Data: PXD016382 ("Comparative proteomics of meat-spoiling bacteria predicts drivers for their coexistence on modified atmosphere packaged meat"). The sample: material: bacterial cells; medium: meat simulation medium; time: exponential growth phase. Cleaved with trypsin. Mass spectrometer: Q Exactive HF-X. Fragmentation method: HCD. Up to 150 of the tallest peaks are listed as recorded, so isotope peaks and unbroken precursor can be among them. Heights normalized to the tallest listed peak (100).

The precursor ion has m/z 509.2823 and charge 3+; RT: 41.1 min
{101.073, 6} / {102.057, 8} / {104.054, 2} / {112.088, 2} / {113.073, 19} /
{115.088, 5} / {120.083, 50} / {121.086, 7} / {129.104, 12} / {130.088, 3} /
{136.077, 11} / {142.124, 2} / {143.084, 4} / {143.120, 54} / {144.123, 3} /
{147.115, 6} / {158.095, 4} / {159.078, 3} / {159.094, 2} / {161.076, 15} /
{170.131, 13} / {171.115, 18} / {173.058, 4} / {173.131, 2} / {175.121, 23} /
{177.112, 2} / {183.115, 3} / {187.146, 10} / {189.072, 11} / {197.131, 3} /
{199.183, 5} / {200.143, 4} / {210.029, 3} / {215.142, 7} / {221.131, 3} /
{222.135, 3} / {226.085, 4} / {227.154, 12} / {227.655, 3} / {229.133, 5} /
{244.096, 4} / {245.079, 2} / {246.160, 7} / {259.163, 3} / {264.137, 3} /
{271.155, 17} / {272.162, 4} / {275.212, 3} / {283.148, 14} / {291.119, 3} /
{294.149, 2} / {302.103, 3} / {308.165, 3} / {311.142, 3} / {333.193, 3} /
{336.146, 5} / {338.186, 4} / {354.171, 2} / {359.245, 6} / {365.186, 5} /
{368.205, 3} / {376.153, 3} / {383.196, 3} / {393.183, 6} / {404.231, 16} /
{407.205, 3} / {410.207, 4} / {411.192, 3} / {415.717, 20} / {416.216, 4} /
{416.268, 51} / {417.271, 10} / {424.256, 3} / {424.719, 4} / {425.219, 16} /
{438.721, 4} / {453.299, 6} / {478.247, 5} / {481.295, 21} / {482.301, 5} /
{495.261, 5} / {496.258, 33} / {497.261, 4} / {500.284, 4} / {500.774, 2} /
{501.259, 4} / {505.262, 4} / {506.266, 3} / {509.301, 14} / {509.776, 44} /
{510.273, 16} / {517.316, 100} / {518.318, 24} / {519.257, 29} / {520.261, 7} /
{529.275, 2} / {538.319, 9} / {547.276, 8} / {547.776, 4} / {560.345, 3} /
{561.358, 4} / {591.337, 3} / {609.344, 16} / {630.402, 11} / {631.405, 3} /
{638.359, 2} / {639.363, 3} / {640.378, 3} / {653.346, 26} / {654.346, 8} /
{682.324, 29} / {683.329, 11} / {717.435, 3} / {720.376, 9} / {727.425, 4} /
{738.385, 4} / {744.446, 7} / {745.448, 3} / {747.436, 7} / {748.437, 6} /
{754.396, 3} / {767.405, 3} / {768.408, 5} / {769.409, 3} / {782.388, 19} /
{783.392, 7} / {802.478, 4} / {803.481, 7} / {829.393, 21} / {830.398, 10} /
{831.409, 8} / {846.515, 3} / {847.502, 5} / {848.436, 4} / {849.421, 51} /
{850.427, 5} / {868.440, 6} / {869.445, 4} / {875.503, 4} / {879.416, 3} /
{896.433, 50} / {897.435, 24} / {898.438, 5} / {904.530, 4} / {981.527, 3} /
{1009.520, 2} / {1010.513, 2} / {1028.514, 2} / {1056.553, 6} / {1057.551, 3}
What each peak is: imm E = 102.057, imm R-NH3 = 112.088, y1-NH3 = 158.095, y1 = 175.121, y2-NH3 = 229.133, y2 = 246.160, y5++ = 259.163, b2 = 271.155, internal-ITG = 272.162, internal-GDE = 302.103, y3 = 359.245, b3 = 368.205, internal-PIGD = 383.196, y4 = 416.268, y4 iso1 = 417.271, a4 = 453.299, b4 = 481.295, b4 iso1 = 482.301, b9-H2O++ = 496.258, b9++ = 505.262, y5 = 517.316, y5 iso1 = 518.318, b5 = 538.319, b10-NH3++ = 547.276, b10-NH3++ iso1 = 547.776, y6 = 630.402, y6 iso1 = 631.405, b6 = 653.346, b6 iso1 = 654.346, y7-NH3 = 727.425, y7 = 744.446, y7 iso1 = 745.448, a7 = 754.396, b7 = 782.388, b7 iso1 = 783.392, a8 = 868.440, a8 iso1 = 869.445, b8 = 896.433, b8 iso1 = 897.435, b8 iso2 = 898.438, a9 = 981.527, b9 = 1009.520, y10-NH3 = 1028.514
Putative peptide: RNPIGDENITGLAR
Estimated confidence: 0.99
Error: +15.9 ppm
Backbone bonds with an ion: 12 of 13
Probably co-isolated: GMFYDATGR, 2+, precursor 509.23. Ions: b2 = 189.072, y3 = 333.193, y4 = 404.231, y5 = 519.257, y6 = 682.324, y7 = 829.393